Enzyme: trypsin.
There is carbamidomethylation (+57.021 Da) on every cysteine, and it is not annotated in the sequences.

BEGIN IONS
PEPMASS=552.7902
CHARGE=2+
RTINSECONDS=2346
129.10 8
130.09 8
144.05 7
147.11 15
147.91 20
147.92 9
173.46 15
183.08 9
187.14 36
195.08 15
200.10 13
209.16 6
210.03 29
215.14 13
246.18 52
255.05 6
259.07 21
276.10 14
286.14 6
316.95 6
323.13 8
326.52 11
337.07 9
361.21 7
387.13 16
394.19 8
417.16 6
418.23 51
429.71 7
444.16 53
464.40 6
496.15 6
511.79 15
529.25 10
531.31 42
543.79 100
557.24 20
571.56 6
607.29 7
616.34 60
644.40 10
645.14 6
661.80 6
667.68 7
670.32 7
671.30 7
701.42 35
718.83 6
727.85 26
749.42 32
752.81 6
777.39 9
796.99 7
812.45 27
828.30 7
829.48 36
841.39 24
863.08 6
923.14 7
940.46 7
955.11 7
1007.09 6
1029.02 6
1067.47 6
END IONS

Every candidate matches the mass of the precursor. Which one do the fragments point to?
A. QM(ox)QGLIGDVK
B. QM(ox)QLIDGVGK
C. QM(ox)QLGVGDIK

Select A (QM(ox)QGLIGDVK). Matched b and y ions: 9 for A, 4 for B and 5 for C.

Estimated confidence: confident, 99%
Ions assigned: {"y1-H2O": 129.10, "y1-NH3": 130.09, "y1": 147.11, "y2": 246.18, "b2-NH3": 259.07, "b2": 276.10, "int(IGD)": 286.14, "y3": 361.21, "b3-NH3": 387.13, "y4": 418.23, "b4-NH3": 444.16, "y5": 531.31, "prec-H2O++": 543.79, "b5-NH3": 557.24, "y6": 644.40, "b6-NH3": 670.32, "y7": 701.42, "y8-NH3": 812.45, "y8": 829.48, "b8-H2O": 841.39, "b9-H2O": 940.46}